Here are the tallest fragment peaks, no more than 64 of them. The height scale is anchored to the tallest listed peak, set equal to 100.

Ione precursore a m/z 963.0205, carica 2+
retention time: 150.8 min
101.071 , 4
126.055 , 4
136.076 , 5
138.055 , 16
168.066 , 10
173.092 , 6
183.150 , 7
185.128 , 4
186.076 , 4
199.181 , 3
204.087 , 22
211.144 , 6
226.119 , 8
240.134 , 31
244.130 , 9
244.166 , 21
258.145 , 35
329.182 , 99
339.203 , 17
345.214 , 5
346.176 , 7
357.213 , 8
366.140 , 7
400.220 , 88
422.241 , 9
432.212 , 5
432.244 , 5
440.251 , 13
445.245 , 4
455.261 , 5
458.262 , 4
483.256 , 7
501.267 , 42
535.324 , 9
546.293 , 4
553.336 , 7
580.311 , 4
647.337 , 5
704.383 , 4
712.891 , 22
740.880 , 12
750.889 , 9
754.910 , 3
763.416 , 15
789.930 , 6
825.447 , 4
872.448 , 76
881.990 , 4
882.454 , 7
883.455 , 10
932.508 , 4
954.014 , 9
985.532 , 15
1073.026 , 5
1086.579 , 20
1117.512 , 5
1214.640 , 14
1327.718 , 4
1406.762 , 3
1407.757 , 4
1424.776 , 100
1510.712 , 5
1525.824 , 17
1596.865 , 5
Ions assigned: imm. Q (101.071) | internal-AT (173.092) | internal-PI-CO (183.150) | internal-IA (185.128) | internal-PI (211.144) | internal-PQ (226.119) | b2-H2O (240.134) | internal-AAT (244.130) | y2 (244.166) | b2 (258.145) | b3 (329.182) | internal-PIQ (339.203) | y3 (345.214) | internal-IAAT (357.213) | b4 (400.220) | y4 (432.244) | internal-TPIQ (440.251) | b5-H2O (483.256) | b5 (501.267) | internal-PIQTL (553.336) | b6-H2O (580.311) | y6 (647.337) | y13-NH3^2 (704.383) | y13^2 (712.891) | y14^2 (763.416) | y15-H2O^2 (789.930) | y16-H2O^2 (825.447) | y8 (872.448) | y17-H2O^2 (881.990) | parent-H2O^2 (954.014) | y9 (985.532) | y10 (1086.579) | y11 (1214.640) | y12 (1327.718) | y13-H2O (1406.762) | y13-NH3 (1407.757) | y13 (1424.776) | y14 (1525.824) | y15 (1596.865)
Likeliest peptide: [Carbamyl]-TIAATPIQTLPQSQSTPK
Certainty: 99%
Also possible: none close
Mods: carbamylation on the N-terminus
Chemical formula: C83H141N23O29
Precursor mass error: -0.1 ppm
Matched intensity: 81%
Order taken from the database: T1-I2, P11-Q12, S13-Q14, P17-K18

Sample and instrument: Source organism: Homo sapiens. The sample: material: cells; strain: 143B.TK- and its rho0 derivative (mixed); method: SILAC labelling, Q Exactive; silac mix: rho0 cells versus parental 143B.TK- cells. Cleavage enzyme: trypsin. Fragmentation was done with HCD.